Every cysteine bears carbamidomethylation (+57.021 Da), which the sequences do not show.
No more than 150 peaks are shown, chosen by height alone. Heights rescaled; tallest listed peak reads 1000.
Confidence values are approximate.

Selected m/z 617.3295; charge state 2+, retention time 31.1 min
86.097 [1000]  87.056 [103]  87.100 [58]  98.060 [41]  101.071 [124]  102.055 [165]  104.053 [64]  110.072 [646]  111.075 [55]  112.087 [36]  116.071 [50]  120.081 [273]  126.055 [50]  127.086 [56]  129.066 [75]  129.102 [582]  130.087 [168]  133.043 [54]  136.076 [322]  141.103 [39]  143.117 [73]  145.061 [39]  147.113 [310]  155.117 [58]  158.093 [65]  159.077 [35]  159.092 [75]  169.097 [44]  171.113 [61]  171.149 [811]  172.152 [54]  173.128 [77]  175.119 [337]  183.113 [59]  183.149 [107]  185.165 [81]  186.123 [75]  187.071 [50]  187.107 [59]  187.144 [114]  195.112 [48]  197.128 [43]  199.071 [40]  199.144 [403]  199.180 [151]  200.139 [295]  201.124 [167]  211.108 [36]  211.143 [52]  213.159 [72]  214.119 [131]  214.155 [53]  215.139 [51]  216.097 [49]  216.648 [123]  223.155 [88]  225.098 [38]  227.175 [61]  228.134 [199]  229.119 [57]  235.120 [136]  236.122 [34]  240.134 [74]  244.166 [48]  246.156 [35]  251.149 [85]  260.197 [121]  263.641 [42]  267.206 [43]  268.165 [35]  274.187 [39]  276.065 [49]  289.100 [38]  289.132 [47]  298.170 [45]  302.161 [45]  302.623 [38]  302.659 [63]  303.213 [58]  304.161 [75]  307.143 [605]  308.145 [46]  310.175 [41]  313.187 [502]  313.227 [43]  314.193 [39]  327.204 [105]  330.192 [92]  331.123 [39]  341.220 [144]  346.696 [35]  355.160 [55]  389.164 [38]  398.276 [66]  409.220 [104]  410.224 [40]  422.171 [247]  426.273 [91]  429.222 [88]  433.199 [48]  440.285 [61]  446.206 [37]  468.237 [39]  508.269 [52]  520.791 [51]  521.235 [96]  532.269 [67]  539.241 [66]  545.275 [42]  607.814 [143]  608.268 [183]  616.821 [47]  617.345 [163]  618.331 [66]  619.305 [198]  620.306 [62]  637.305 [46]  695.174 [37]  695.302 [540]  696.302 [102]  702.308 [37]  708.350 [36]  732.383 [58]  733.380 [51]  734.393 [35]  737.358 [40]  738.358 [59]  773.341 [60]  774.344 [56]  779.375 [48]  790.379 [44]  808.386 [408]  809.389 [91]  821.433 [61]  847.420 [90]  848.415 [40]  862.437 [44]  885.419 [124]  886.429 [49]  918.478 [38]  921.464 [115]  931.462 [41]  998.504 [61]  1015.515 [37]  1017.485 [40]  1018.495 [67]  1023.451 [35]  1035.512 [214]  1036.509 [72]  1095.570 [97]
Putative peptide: VVNLLSSVDCK - 0.99
PTMs: only the fixed ones
Chemical formula: C52H92N14O18S
Calculated mass: 1232.6435 Da
Precursor error: +0.8 ppm
Backbone bonds with an ion: 9 of 10
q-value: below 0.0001
Protein match: Eukaryotic translation initiation (EmuJ_000129400, A0A087VYW1)
Protein positions: 529-539
Order not fixed by the main ion series: none
Annotated peaks:
86.097 → imm. L/I
87.056 → imm. N
87.100 → imm. L/I isotope
129.102 → y1-H2O
130.087 → y1-NH3
133.043 → imm. C(cam)
147.113 → y1
169.097 → int SV-H2O
171.149 → a2
172.152 → a2 isotope
173.128 → int LS-CO
183.113 → int LS-H2O
186.123 → int VN-CO
187.107 → int SV
199.144 → b2
199.180 → int LL-CO
200.139 → int NL-CO
201.124 → int LS
214.119 → int VN
227.175 → int LL
228.134 → int NL
276.065 → int DC
289.132 → y2-H2O
307.143 → y2
308.145 → y2 isotope
313.187 → b3
314.193 → b3 isotope
327.204 → int VNL
341.220 → int NLL
389.164 → int SSVD
398.276 → a4
422.171 → y3
426.273 → b4
440.285 → int VNLL
521.235 → y4
608.268 → y5
695.302 → y6
696.302 → y6 isotope
790.379 → y7-H2O
808.386 → y7
809.389 → y7 isotope
921.464 → y8
1018.495 → y9-NH3
1035.512 → y9
1036.509 → y9 isotope

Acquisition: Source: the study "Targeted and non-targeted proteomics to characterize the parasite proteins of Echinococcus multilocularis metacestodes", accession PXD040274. Material from Echinococcus multilocularis was analysed. Experimental condition: material: metacestode vesicle tissue; method: nanoLC C18, Q Exactive, data-dependent label-free. Digestion was done with trypsin. Method used for fragmentation: HCD.